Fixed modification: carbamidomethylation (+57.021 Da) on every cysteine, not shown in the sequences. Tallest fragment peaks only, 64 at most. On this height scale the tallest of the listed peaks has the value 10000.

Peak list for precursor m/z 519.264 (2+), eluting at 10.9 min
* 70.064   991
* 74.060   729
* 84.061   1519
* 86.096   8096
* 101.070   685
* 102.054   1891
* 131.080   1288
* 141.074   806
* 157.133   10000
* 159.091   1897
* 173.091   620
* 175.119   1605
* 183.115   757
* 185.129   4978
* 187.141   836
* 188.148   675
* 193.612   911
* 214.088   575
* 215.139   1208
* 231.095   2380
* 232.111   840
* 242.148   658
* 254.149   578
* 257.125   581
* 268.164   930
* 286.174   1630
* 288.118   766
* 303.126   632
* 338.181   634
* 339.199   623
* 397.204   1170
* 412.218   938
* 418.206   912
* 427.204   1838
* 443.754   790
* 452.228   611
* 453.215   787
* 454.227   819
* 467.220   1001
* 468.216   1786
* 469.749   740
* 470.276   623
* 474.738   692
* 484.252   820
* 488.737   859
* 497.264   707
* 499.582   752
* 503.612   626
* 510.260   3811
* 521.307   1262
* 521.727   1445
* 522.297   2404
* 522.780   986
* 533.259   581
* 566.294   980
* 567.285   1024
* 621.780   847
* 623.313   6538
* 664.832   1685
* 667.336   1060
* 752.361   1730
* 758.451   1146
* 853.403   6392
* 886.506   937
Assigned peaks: y1 at 175.119, y2 at 338.181, y3 at 467.220, y4 at 566.294, y5 at 623.313, y6 at 752.361, y7 at 853.403, y7^2 at 427.204, b2 at 185.129, b3 at 286.174, y7-H2O^2 at 418.206, y8-H2O^2 at 474.738, b3-H2O at 268.164, b4-H2O at 397.204, b5-H2O at 454.227, a2 at 157.133, prec-H2O^2 at 510.260, internal LT at 215.139, internal TE at 231.095, internal TEG at 288.118, immonium T at 74.060, immonium L/I at 86.096, immonium E at 102.054
Best candidate: ALTEGVEYR - firm
Modified residues: none | Formula: C45H72N12O16 | Monoisotopic mass: 1036.5189 Da | Matched intensity: 61% | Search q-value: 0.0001

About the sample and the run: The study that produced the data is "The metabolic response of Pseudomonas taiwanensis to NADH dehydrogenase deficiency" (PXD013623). Species of origin: Pseudomonas taiwanensis. Recorded for this sample: strain: VLB120; material: cells. Enzymatic digestion was performed using trypsin. MS instrument: 6550 iFunnel Q-TOF LC/MS.